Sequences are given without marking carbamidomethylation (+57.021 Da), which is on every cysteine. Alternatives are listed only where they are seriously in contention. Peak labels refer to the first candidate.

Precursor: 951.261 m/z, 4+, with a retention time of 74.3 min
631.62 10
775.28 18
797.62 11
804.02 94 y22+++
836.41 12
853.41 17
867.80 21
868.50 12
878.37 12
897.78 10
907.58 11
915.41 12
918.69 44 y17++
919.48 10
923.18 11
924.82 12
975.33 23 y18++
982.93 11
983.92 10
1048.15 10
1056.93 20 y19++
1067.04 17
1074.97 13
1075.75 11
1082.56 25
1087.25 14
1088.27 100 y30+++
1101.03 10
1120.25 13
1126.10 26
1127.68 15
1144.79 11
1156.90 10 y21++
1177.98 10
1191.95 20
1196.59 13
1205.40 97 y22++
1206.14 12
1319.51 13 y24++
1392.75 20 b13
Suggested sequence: AELILPNGQEVDIPISYLTSVSSLIVWHPANPAEK picked at isotope +1, very low, 35%; or AELILPNGQEVDIPISYLTSVSSLIVWHPAN[Deamidated]PAEK, very low, 30%; or AELILPN[Deamidated]GQEVDIPISYLTSVSSLIVWHPANPAEK, very low, 10%; or another sequence or form, very low, 25%
Measured neutral mass: 3801.015 Da (M+1 peak)

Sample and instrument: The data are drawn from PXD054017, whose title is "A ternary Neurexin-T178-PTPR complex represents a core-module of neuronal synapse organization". Species in the dataset: Mus musculus and Rattus norvegicus. Experimental condition: material: brain membrane fraction; treatment: affinity purification with anti-CAC1E; method: Orbitrap Elite, CID top10. The protein sample was treated with trypsin for digestion. Fragmentation method: CID. The fragment scans are low resolution (about ±0.5 m/z).